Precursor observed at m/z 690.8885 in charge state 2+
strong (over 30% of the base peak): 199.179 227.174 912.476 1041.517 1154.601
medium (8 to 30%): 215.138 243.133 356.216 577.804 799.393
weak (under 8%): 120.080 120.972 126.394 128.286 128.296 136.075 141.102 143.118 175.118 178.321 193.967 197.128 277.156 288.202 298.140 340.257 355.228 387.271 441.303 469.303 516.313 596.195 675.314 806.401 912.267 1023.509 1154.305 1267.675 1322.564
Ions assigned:
y1 175.118
y2 288.202
y3 387.271
y4 516.313
y7 799.393
y8 912.476
y9 1041.517
y10 1154.601
y10 2+ 577.804
y11 1267.675
b2 227.174
b3 340.257
b4 469.303
y9-H2O 1023.509
a2 199.179
a4 441.303
internal LE-CO 215.138
internal LE 243.133
internal ILE 356.216
Peptide candidates:
1) LILELN(-nh3)GEEVLR	0.70
Precursor neutral mass: 1379.762 Da

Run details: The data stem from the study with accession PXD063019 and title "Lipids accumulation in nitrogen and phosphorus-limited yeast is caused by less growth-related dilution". Organisms in this study: Yarrowia lipolytica and Rhodotorula toruloides. Experimental condition: strain: IFO0880; material: cells; method: label-free data-dependent acquisition, Orbitrap Fusion Lumos. The sample was digested using trypsin. Tandem mass spectra were obtained by HCD.